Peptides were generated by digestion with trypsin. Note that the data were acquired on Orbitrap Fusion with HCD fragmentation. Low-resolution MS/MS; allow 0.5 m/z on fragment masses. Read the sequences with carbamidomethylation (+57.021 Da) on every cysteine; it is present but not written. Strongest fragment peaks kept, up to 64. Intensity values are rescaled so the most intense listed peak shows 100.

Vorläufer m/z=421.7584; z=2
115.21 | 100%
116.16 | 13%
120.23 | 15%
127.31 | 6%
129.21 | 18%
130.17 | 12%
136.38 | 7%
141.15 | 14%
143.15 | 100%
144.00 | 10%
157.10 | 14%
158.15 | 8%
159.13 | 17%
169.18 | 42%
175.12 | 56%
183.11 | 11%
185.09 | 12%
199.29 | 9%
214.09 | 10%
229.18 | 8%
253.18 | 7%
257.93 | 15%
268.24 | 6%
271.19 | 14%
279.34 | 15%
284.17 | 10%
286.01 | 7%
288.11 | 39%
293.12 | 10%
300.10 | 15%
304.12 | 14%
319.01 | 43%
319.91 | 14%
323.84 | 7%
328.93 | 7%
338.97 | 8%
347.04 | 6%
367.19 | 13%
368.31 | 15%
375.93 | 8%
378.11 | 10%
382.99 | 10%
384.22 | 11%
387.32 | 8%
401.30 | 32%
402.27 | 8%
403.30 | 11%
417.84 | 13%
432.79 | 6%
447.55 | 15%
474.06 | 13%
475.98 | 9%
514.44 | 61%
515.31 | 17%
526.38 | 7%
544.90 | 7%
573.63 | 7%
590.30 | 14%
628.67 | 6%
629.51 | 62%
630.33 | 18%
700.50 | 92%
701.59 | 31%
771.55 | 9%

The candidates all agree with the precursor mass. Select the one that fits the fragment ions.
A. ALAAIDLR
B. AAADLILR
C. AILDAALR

Result: B, AAADLILR. A count of matched b and y ions gives 5 for A, 11 for B and 5 for C.

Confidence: very high, 99%
Assigned peaks:
y1	175.12
y2	288.11
y3	401.30
y4	514.44
y4^2	257.93
y5	629.51
y6	700.50
y7	771.55
b2	143.15
b3	214.09
y1-18	157.10
y2-17	271.19
a2	115.21
y3 iso1	402.27
y4 iso1	515.31
y5 iso1	630.33
y6 iso1	701.59